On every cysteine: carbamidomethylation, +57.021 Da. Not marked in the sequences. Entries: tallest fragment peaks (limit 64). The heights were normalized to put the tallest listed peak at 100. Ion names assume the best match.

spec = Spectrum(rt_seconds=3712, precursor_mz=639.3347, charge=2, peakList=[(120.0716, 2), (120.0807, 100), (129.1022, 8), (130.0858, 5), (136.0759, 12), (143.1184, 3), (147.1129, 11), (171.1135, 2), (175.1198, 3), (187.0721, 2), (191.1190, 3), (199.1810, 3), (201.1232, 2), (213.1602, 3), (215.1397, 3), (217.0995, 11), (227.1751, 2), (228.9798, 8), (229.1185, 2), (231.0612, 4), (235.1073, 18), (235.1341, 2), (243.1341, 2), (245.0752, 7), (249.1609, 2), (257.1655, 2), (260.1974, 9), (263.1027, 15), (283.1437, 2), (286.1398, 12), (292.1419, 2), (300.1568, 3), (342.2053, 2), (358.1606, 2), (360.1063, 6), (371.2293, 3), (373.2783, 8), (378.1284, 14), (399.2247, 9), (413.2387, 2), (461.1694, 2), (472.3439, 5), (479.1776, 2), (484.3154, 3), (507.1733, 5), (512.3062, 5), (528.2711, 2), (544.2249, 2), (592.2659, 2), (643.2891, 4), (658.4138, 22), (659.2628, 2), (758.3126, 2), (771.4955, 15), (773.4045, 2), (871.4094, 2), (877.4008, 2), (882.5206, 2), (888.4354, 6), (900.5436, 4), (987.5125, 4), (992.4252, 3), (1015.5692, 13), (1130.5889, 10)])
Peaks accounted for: 147.1129 (y1); 260.1974 (y2); 373.2783 (y3); 472.3439 (y4); 658.4138 (y6); 771.4955 (y7); 900.5436 (y8); 1015.5692 (y9); 1130.5889 (y10); 263.1027 (b2); 378.1284 (b3); 507.1733 (b4); 129.1022 (y1-H2O); 130.0858 (y1-NH3); 882.5206 (y8-H2O); 659.2628 (b6-H2O); 235.1073 (a2); 479.1776 (a4); 143.1184 (internal-LG-CO); 171.1135 (internal-LG); 187.0721 (internal-GE); 199.1810 (internal-LI-CO); 201.1232 (internal-EV-CO); 213.1602 (internal-VL); 215.1397 (internal-EL-CO); 227.1751 (internal-LI); 229.1185 (internal-EV); 231.0612 (internal-DD); 243.1341 (internal-EL); 245.0752 (internal-DE); 286.1398 (internal-GEV); 300.1568 (internal-ELG); 342.2053 (internal-EVL); 358.1606 (internal-DEL); 360.1063 (internal-DDE); 399.2247 (internal-LGEV); 120.0807 (imm. F)
Top hit: FDDELGEVLIK
Confidence: 99%
Other candidates: none in contention
PTMs: none
Elemental formula: C58H92N12O20
Calculated mass: 1276.6551 Da
Precursor mass error: -0.2 ppm
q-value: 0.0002

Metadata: The digest was prepared with trypsin. Mass spectrometer: Orbitrap Exploris 480. Fragmentation method: HCD.